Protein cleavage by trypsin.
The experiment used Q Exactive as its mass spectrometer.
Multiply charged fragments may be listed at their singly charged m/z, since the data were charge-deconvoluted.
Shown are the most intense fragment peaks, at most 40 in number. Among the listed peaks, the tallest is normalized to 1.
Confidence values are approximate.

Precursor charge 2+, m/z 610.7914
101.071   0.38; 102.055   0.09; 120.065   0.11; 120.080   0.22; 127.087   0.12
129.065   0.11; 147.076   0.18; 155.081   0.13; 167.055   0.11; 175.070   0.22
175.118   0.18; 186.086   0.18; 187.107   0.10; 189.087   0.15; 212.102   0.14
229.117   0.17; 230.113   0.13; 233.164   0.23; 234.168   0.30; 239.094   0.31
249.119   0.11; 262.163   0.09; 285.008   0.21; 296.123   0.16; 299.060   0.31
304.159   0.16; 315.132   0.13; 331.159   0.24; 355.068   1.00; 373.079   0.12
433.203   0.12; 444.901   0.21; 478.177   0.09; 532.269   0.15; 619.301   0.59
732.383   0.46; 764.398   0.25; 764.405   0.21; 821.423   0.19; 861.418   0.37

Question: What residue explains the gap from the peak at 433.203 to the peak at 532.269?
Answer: Gap: 99.066 | Match: valine (V) | Residue mass: 99.068

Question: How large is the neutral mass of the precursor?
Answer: 1219.568 Da, i.e. (m/z − 1.00728) × 2.

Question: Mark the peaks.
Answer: y1 = 175.12 | y2 = 304.16 | y3 = 433.20 | y4 = 532.27 | y5 = 619.30 | y6 = 732.38 | y7 = 861.42 | b2 = 175.07 | a2 = 147.08 | Imm-Q = 101.07 | Imm-E = 102.06

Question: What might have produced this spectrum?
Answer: SSGQELSVEER (99%)